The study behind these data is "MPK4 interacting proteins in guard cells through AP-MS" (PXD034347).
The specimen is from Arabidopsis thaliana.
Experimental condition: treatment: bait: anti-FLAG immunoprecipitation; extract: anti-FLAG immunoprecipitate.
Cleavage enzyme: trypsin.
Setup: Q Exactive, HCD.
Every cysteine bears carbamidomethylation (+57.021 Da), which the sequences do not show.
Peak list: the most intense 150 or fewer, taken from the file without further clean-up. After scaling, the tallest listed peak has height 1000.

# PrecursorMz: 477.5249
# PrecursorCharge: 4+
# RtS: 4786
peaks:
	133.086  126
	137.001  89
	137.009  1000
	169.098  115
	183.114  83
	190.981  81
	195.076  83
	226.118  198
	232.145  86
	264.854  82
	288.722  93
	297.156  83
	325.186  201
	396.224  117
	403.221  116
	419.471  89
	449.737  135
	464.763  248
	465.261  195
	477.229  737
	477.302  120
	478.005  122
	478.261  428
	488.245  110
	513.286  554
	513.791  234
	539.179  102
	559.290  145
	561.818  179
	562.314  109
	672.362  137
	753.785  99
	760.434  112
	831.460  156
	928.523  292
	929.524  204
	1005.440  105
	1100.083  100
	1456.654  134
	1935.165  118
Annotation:
mz,ion
760.434,y6
831.460,y7
928.523,y8
464.763,y8²⁺
513.286,y9²⁺
561.818,y10²⁺
169.098,b2
297.156,b3
396.224,b4
559.290,b5
672.362,b6
325.186,int PQV
465.261,y8²⁺ iso1
513.791,y9²⁺ iso1
562.314,y10²⁺ iso1
929.524,y8 iso1
Best match: APQVYILPPPAEQLSRK (prob. 99%)
Mods: none; Chemical formula: C88H143N23O24; Explained intensity: 41%; Cleavages seen: 10 of 16; Residues whose order the peaks leave open: A1-P2, E12-K17